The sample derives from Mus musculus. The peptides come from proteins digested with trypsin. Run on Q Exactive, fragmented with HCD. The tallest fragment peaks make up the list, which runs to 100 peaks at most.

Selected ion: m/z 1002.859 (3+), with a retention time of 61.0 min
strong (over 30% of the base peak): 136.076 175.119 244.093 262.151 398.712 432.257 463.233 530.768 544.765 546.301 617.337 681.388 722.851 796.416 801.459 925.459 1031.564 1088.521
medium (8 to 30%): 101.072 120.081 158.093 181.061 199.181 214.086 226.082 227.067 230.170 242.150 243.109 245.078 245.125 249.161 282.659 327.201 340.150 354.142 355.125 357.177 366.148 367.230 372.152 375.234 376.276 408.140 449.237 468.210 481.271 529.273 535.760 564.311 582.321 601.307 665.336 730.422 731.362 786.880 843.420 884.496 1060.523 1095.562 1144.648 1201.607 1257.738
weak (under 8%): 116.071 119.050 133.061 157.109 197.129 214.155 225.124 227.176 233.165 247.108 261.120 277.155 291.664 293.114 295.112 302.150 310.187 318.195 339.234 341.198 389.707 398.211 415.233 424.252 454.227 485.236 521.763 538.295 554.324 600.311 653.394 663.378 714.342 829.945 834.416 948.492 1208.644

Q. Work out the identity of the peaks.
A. 101.072 -> imm. Q, 120.081 -> imm. F, 136.076 -> imm. Y, 157.109 -> y1-H2O, 158.093 -> y1-NH3, 175.119 -> y1, 199.181 -> LI-CO internal, 214.155 -> LQ-CO internal, 227.067 -> DE-H2O internal, 227.176 -> LI internal, 230.170 -> tag ion, 242.150 -> LQ internal, 243.109 -> ANG internal, 244.093 -> QD internal, 245.078 -> DE internal, 245.125 -> y2-NH3, 249.161 -> YL-CO internal, 262.151 -> y2, 277.155 -> YL internal, 282.659 -> b4-H2O 2+, 291.664 -> b4 2+, 293.114 -> EY internal, 295.112 -> FM(ox) internal, 339.234 -> a1, 341.198 -> b5 2+, 357.177 -> LQD internal, 366.148 -> FM(ox)A internal, 367.230 -> b1, 372.152 -> QDQ internal, 375.234 -> y3, 389.707 -> b6-H2O 2+, 398.712 -> b6 2+, 408.140 -> DEY internal, 415.233 -> y4-NH3, 424.252 -> b2, 432.257 -> y4, 454.227 -> b7-H2O 2+, 463.233 -> b7 2+, 481.271 -> b3, 485.236 -> LQDQ internal, 529.273 -> y5-NH3, 535.760 -> b8-H2O 2+, 544.765 -> b8 2+, 546.301 -> y5, 554.324 -> a4, 564.311 -> b4-H2O, 582.321 -> b4, 600.311 -> y6-NH3, 601.307 -> b9 2+, 617.337 -> y6, 653.394 -> a5, 663.378 -> b5-H2O, 665.336 -> b10 2+, 681.388 -> b5, 714.342 -> b11-NH3 2+, 722.851 -> b11 2+, 730.422 -> y7, 786.880 -> b12 2+, 796.416 -> b6, 801.459 -> y8, 834.416 -> b13-H2O 2+, 843.420 -> b13 2+, 884.496 -> y9-CH4SO, 925.459 -> b7, 948.492 -> y9, 1031.564 -> y10-CH4SO, 1060.523 -> a8, 1088.521 -> b8, 1095.562 -> y10, 1144.648 -> y11-CH4SO, 1201.607 -> b9, 1208.644 -> y11, 1257.738 -> y12-CH4SO

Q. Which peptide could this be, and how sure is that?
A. (tmt)-HGGTVDEYLQDQLIIFM(ox)ALANGISR
Estimated probability: 0.99

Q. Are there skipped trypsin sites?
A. Count: 0.

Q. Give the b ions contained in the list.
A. b1, b2, b3, b4, b5, b6, b7, b8, b9, b10, b11, b12 and b13.